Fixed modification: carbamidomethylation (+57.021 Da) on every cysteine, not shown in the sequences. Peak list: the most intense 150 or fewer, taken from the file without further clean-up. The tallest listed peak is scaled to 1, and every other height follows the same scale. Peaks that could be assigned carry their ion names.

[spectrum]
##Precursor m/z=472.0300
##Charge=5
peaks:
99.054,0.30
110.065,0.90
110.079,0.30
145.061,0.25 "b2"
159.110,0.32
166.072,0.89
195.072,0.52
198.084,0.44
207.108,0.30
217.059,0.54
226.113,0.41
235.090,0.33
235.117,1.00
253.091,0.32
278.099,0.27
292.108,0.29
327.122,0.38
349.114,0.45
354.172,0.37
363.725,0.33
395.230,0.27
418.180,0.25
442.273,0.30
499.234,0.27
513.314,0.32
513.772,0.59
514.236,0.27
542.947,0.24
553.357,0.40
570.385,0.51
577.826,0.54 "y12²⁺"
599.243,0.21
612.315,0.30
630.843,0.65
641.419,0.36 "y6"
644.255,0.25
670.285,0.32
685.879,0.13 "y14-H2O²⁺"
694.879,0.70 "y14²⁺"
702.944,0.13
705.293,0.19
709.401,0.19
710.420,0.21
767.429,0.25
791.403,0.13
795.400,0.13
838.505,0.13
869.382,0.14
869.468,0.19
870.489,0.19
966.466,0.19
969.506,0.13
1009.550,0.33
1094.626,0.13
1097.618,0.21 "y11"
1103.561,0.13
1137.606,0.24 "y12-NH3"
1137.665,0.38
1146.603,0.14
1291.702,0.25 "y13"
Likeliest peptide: GSVM[+15.9949]NPNDHPHGGGEGRAPIGRK (high)
Modifications: oxidation on M4
Elemental formula: C96H154N36O32S
Mass error: -4.8 ppm
Share of listed intensity explained: 14%
From protein: Large ribosomal subunit protein uL2 (rplB, P42919)
Protein positions: 222-244
Species: Bacillus subtilis
Neutral mass: 2355.114 Da
Order not shown by the fragments: G1-S2, V3-H9, G13-R17, A18-K23

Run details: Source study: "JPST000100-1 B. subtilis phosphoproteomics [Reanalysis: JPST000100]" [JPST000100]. Organism of origin: Bacillus subtilis. Digestion was done with trypsin. The instrument in this experiment was TripleTOF 5600.